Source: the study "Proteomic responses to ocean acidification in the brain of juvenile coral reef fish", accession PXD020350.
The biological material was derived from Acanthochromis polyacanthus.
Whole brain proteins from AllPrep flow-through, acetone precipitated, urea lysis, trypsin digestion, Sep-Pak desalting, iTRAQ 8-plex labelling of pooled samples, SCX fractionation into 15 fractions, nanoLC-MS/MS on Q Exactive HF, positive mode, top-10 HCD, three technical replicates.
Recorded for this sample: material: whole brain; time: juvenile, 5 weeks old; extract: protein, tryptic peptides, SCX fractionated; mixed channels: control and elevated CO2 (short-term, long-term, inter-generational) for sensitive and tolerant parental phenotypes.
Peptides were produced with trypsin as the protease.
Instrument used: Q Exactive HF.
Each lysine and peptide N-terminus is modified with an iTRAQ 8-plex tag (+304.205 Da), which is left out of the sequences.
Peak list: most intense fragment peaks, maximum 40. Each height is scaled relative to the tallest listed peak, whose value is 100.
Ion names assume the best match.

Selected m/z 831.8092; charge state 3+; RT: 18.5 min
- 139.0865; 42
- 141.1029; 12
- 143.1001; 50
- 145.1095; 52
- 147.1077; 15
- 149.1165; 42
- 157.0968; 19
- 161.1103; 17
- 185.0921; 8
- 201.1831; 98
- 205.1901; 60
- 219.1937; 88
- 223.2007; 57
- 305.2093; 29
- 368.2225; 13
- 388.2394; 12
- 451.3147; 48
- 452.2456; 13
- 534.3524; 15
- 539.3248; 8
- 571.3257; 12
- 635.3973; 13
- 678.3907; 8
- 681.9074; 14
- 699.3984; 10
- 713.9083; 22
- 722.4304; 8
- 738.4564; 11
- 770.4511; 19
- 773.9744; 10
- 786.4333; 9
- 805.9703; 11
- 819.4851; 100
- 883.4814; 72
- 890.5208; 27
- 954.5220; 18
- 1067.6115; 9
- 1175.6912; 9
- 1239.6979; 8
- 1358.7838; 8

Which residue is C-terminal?
Lysine [K].

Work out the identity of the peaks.
819.49 is y5-CH4SO | 883.48 is y5 | 451.31 is y1 | 305.21 is intact tag | 890.52 is y6-CH4SO | 713.91 is b7++ | 770.45 is b8++ | 954.52 is y6 | 534.35 is y2-CH4SO | 635.40 is y3-CH4SO | 452.25 is b1 | 571.33 is b4++ | 805.97 is b9++ | 699.40 is y3 | 1067.61 is y7 | 1175.69 is y9-CH4SO | 786.43 is y4 | 678.39 is b6++ | 722.43 is y4-CH4SO

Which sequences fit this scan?
M[Oxidation]QKEITALAPSTM[Oxidation]K (99%)

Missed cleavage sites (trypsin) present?
1, located after K3.